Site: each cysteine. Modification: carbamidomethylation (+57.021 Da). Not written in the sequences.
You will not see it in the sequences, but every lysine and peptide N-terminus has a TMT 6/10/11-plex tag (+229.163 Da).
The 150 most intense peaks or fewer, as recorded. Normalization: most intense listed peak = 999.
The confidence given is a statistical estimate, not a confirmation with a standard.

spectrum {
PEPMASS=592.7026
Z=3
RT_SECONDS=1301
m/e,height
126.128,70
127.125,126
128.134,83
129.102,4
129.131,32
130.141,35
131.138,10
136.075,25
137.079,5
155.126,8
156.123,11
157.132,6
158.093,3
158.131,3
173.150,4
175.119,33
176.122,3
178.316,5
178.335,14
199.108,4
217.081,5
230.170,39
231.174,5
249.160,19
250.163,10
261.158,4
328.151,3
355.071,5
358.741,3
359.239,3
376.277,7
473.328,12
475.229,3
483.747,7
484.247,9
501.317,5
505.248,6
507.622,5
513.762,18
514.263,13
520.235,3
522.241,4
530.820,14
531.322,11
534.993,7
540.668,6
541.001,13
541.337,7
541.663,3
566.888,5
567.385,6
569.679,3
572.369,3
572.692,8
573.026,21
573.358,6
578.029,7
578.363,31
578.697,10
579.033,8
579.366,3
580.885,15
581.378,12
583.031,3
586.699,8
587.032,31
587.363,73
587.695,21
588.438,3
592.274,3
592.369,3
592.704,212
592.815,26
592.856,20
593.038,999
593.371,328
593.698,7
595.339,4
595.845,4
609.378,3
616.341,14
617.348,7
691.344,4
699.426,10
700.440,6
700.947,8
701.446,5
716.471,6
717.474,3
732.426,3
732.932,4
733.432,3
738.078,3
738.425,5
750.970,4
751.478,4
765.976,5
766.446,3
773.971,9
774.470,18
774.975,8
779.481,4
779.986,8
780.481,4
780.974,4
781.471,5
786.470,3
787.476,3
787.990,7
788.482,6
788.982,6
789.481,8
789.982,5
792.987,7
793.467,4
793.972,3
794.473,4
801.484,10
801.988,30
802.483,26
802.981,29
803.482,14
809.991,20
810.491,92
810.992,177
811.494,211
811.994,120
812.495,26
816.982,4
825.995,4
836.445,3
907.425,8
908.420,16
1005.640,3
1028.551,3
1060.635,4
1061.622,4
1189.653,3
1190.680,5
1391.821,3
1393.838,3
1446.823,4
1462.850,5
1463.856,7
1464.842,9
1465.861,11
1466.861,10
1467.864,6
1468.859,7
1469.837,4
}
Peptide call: KESKPAATTR
Match confidence: 0.90
Mods: only the fixed ones | Molecular formula: C69[13C]12H141N18[15N]3O22 | Theoretical neutral mass: 1775.0874 Da | Matched intensity: 22% | Backbone bonds with an ion: 6 of 9 | Protein: Mitochondrial inner membrane m-AAA protease component AFG3L2 (AFG3L2, Q9Y4W6) | Taxon: Homo sapiens | Measured neutral mass: 1775.086 Da | Order not shown by the fragments: S3-K4, P5-A7
Peaks accounted for: {"592.704": "p^3+", "127.125": "reporter ion", "128.134": "reporter ion", "126.128": "reporter ion", "230.170": "cleaved tag", "130.141": "reporter ion", "175.119": "y1", "129.131": "reporter ion", "587.032": "p-NH3^3+", "580.885": "b4^2+", "616.341": "y6", "530.820": "y8^2+", "531.322": "y8^2+ M+1", "801.484": "b9^2+", "131.138": "reporter ion", "700.947": "b7^2+ M+1", "586.699": "p-H2O^3+", "617.348": "y6 M+1", "792.987": "b9-NH3^2+", "716.471": "b2", "700.440": "b7^2+", "701.446": "b7^2+ M+2", "231.174": "cleaved tag M+1", "750.970": "b8^2+", "595.845": "y9^2+ M+1", "751.478": "b8^2+ M+1", "1060.635": "y8", "595.339": "y9^2+", "158.093": "y1-NH3", "786.470": "b3-NH3", "787.476": "b3-NH3 M+1", "717.474": "b2 M+1", "572.369": "b4-NH3^2+", "176.122": "y1 M+1", "358.741": "b2^2+"}

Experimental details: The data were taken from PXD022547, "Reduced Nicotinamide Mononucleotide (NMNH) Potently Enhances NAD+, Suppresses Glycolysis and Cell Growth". In terms of species, the sample is from Homo sapiens. Conditions of this sample: material: cultured cells. Protein digestion was performed with trypsin. Peptides were fragmented with HCD and the spectra were recorded on Orbitrap Fusion Lumos.